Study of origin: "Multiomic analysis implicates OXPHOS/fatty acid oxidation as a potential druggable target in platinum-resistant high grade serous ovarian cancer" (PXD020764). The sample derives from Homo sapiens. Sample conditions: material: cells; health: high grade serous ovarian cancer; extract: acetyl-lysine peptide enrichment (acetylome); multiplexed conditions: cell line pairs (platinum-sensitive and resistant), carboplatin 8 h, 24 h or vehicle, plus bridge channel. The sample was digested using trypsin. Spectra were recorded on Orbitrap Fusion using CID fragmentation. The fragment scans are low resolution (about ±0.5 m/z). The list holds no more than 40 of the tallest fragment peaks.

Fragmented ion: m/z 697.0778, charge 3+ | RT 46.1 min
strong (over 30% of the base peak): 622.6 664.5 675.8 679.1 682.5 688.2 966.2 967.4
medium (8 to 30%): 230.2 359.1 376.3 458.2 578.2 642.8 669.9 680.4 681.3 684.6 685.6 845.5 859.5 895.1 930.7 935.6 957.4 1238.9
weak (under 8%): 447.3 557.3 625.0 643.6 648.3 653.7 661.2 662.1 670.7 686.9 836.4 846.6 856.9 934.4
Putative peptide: [TMT6plex]-AAGFK[Acetyl]TSPGRPLGTTK[TMT6plex]
Match confidence: 90%
Theoretical neutral mass: 2088.2097 Da | Matched intensity: 12% | Cleavages seen: 5 of 15 | Taxon: Homo sapiens | Measured neutral mass: 2088.212 Da
Ions assigned:
376.3 y1
578.2 y3 or y9^2
845.5 y6
846.6 y6 isotope
859.5 y14^2
895.1 y15^2
934.4 b7